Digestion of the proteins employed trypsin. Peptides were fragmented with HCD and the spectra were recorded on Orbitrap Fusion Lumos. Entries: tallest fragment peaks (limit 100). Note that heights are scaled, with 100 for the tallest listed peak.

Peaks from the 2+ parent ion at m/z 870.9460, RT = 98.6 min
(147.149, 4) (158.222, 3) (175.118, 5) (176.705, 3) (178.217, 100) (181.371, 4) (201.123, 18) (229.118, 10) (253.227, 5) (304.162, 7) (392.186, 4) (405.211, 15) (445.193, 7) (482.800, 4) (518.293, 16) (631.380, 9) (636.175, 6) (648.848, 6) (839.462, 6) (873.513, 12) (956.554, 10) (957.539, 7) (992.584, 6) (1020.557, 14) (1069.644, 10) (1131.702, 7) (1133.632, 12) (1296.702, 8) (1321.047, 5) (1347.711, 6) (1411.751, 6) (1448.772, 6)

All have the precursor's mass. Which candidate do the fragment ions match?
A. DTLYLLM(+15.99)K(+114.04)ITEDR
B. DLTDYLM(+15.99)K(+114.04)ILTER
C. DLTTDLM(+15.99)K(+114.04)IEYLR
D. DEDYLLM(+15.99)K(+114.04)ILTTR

Choose B, DLTDYLM(+15.99)K(+114.04)ILTER.

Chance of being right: 0.99
Peak labels: {"y1": 175.118, "y2": 304.162, "y3": 405.211, "y4": 518.293, "y5": 631.380, "y6": 873.513, "y7": 1020.557, "y8": 1133.632, "y9": 1296.702, "y9²⁺": 648.848, "y10": 1411.751, "b2": 229.118, "b4": 445.193, "y7-CH4SO": 956.554, "y8-CH4SO": 1069.644, "y11-CH4SO": 1448.772, "a2": 201.123}